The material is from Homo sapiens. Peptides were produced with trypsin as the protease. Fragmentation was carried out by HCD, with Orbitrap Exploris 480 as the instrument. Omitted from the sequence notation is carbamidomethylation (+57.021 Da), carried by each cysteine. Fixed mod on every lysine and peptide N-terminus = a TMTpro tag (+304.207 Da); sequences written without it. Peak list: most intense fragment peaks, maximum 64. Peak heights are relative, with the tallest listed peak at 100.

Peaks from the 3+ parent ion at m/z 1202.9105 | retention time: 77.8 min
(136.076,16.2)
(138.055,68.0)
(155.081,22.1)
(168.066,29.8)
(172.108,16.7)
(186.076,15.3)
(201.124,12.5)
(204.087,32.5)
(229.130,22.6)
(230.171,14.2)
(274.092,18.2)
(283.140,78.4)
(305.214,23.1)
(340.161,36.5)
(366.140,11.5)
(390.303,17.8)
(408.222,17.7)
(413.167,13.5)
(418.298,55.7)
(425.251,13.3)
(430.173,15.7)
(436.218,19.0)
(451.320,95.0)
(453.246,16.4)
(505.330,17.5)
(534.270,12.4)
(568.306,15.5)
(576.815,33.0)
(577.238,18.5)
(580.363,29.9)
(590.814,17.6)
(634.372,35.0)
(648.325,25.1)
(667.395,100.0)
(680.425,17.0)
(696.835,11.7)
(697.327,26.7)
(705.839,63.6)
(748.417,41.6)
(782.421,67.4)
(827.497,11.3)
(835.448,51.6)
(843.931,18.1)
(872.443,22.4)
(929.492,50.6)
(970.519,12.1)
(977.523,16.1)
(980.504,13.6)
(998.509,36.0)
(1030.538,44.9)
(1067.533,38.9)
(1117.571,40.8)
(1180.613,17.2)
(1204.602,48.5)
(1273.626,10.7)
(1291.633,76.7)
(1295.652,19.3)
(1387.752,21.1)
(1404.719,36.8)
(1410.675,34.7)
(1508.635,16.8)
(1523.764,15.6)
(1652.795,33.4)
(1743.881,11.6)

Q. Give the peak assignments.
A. immonium Y (136.076) | int(GP) (155.081) | int(LS) (201.124) | int(PGQ) (283.140) | intact tag (305.214) | int(GPGQ) (340.161) | a1 (390.303) | b1 (418.298) | y1 (451.320) | b2 (505.330) | y2 (580.363) | b3 (634.372) | y3 (667.395) | b4 (748.417) | y4 (782.421) | b5 (835.448) | y13(2+) (843.931) | y14(2+) (872.443) | y5 (929.492) | a6 (970.519) | b6-18 (980.504) | b6 (998.509) | y6 (1030.538) | b7-98 (1067.533) | y7 (1117.571) | b8-98 (1180.613) | y8 (1204.602) | y9-18 (1273.626) | y9 (1291.633) | b9-98 (1295.652) | y10 (1404.719) | b10-98 (1410.675) | b10 (1508.635) | b11-98 (1523.764) | b12-98 (1652.795) | y14 (1743.881)

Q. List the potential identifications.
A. ISENSYS(ph)LDDLEIGPGQLSSSTFDSEK, 0.99

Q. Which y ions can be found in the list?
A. y1, y2, y3, y4, y5, y6, y7, y8, y9, y10, y13 and y14.

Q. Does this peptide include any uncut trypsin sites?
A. Missed cleavages: none.

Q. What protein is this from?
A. LIM domain and actin-binding protein 1 (LIMA1, Q9UHB6), residues 224 to 250.